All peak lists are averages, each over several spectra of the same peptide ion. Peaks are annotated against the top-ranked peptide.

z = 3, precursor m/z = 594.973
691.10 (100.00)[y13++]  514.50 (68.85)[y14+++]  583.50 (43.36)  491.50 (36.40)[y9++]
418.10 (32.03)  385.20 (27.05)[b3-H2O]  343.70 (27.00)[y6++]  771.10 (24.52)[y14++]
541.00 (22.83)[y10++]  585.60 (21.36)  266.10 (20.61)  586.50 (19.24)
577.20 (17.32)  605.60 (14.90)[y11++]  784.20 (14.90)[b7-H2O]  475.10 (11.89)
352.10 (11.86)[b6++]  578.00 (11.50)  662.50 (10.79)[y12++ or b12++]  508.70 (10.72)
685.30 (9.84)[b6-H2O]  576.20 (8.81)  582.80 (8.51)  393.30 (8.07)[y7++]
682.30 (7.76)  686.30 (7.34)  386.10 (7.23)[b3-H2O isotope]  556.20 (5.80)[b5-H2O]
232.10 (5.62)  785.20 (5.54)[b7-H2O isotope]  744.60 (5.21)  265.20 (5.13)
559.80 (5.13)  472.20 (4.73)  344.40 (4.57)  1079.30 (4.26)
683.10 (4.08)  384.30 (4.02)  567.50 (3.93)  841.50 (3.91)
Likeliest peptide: ELC[Carbamidomethyl]GNEVPVVPEQGKK
Assignment confidence: confident
Mods: carbamidomethylation on C3
Molecular formula: C76H127N21O26S
Share of listed intensity explained: 59%
Backbone bonds with an ion: 7 of 15
Protein: Alpha-2-macroglobulin (A2m, P06238)
Position in protein: 879-894
Residues the ladder does not order: E1-L2, G4-N5, P8-V9, P11-K16

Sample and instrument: Sample origin: Rattus norvegicus. Spectra were acquired by CID fragmentation. Fragment tolerance: 0.5 m/z.